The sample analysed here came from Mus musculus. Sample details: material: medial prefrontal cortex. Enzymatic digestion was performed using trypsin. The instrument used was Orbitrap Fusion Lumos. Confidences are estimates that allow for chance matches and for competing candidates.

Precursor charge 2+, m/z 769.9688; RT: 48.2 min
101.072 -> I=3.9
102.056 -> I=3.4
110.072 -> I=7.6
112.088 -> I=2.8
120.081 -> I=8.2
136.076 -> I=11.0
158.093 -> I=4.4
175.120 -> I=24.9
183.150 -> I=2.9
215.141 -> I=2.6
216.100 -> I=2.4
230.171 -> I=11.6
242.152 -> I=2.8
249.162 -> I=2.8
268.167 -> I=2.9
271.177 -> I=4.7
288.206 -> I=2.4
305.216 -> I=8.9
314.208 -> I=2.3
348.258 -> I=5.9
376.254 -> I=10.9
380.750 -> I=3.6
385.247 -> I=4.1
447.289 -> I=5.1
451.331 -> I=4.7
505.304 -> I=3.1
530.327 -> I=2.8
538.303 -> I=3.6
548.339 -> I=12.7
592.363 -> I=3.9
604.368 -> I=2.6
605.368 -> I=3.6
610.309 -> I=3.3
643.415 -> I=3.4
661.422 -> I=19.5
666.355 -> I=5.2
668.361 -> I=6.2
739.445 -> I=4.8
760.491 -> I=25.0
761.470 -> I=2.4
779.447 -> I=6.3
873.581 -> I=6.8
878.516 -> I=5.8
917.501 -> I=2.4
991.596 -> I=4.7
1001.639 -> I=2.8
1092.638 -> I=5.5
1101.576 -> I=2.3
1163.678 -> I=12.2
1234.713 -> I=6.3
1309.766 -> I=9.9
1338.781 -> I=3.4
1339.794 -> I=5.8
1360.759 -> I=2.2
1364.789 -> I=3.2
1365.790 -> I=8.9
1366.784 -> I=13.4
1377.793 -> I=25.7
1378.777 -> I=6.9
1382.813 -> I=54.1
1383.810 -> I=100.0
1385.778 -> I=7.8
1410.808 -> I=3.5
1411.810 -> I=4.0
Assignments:
175.120  y1
288.206  y2
538.303  y4
666.355  y5
779.447  y6
878.516  y7
991.596  y8
1092.638  y9
1163.678  y10
376.254  b1
447.289  b2
548.339  b3
661.422  b4
760.491  b5
873.581  b6
1001.639  b7
1364.789  b10
158.093  y1-17
271.177  y2-17
530.327  b3-18
643.415  b4-18
1234.713  b9-17
348.258  a1
314.208  internal TIV
385.247  internal ATIV
101.072  Q immonium
112.088  R-17 immonium
136.076  Y immonium
305.216  whole tag
Rank 1: [+304.2071]-AATIVIQSYLR, very high, 99%
PTMs: a TMTpro tag on the N-terminus | Elemental formula: C64[13C]7H120N16[15N]2O19 | Calculated monoisotopic mass: 1537.9153 Da | Mass error: +5.1 ppm | Bonds covered: 9 of 10 | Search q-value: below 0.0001 | Protein: Unconventional myosin-Va (Myo5a, Q99104) | Precursor neutral mass: 1537.923 Da | Order not shown by the fragments: S8-Y9